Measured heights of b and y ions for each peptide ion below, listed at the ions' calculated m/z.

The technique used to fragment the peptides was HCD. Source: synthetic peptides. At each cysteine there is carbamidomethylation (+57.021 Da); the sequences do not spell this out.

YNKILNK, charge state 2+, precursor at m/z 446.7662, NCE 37
147.11   10000 <y1>
261.16   7700 <y2>
374.24   6802 <y3>
487.32   5098 <y4>
615.42   3999 <y5>
278.11   2200 <b2>
519.29   1801 <b4>
729.46   1801 <y6>
244.17   1600 <y4++>

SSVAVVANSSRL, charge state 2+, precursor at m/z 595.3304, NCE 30
746.42   10000 <y7>
647.35   6699 <y6>
345.18   5698 <b4>
845.48   4800 <y8>
916.52   4299 <y9>
274.14   2700 <b3>
576.31   2700 <y5>
444.25   2200 <b5>
175.07   700 <b2>
462.27   700 <y4>
375.24   400 <y3>
543.31   400 <b6>
288.20   200 <y2>
373.71   200 <y7++>
423.25   200 <y8++>
728.39   200 <b8>

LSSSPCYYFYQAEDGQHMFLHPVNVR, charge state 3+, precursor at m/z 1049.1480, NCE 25
1386.13   10000 <y22++>
1176.05   6090 <y19++>
1094.52   5217 <y18++>
1020.99   4348 <y17++>
1257.59   3045 <y20++>
584.35   2609 <y5>
875.43   2391 <y15++>
939.46   2174 <y16++>
717.87   1957 <y12++>
1337.60   1957 <y21++>
201.12   1740 <b2>
1473.16   1740 <y24++>
721.41   1304 <y6>
775.39   1087 <y13++>
375.19   870 <b4>
625.33   870 <y10++>
839.91   870 <y14++>
795.33   652 <b7>
981.56   652 <y8>
1434.74   652 <y12>
1516.68   652 <y25++>
175.12   435 <y1>
472.24   435 <b5>
556.81   435 <y9++>
632.27   435 <b6>
958.40   435 <b8>
1112.60   435 <y9>
1249.66   435 <y10>
834.49   217 <y7>

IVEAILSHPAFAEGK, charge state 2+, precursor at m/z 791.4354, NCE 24
943.46   10000 <y9>
1056.55   9902 <y10>
719.37   7900 <y7>
413.24   7700 <b4>
685.36   7002 <y13++>
526.32   5898 <b5>
856.43   5200 <y8>
204.13   3799 <y2>
213.16   3601 <b2>
1169.63   3201 <y11>
620.84   2700 <y12++>
1378.74   2700 <b13>
639.41   2600 <b6>
342.20   2400 <b3>
1369.71   2300 <y13>
734.89   2200 <y14++>
863.50   2200 <b8>
1240.67   1700 <y12>
404.21   1400 <y4>
726.44   1300 <b7>
147.11   1100 <y1>
333.18   1100 <y3>
585.32   900 <y11++>
1178.66   900 <b11>
551.28   800 <y5>
1249.69   800 <b12>
1031.59   700 <b10>
528.78   500 <y10++>
1435.76   500 <b14>
472.24   300 <y9++>